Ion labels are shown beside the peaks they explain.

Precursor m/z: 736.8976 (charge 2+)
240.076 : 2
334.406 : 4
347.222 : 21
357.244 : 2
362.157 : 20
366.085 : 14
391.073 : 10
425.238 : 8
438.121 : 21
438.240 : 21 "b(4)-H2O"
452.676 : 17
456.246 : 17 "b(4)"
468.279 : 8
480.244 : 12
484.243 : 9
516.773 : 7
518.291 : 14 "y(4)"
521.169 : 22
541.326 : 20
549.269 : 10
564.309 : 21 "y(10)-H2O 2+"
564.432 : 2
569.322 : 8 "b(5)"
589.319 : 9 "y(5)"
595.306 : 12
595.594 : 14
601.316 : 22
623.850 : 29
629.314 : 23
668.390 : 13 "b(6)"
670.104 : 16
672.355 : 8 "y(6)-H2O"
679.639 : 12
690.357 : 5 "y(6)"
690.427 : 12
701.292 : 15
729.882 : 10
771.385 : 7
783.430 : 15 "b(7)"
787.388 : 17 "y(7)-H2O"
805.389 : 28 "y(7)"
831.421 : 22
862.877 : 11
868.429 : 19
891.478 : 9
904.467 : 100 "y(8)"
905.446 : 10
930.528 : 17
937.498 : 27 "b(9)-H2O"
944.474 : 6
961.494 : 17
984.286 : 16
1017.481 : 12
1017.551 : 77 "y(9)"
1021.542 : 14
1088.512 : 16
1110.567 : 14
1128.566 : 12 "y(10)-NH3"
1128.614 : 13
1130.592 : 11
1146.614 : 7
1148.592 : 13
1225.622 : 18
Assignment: DLVQIVDTAEIEK
ID confidence: very strong, 99%
Molecular formula: C64H109N15O24; Mass error: +2.5 ppm; Explained intensity: 39%; Backbone bonds with an ion: 6 of 12; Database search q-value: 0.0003

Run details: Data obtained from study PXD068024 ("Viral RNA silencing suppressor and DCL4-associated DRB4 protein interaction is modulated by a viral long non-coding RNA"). Sample: Nicotiana benthamiana. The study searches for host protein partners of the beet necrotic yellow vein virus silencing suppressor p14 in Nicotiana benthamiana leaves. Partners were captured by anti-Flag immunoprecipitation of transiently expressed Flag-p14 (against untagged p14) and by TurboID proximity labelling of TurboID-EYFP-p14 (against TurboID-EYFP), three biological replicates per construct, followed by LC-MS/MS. Conditions of this sample: material: leaf; treatment: TurboID-EYFP-p14 (bait); extract: streptavidin enrichment of biotinylated proteins; dose: 200 µM biotin; time: 40 h post-infiltration plus 6 h biotin; method: timsTOF Pro 2, DDA. The digest was prepared with trypsin.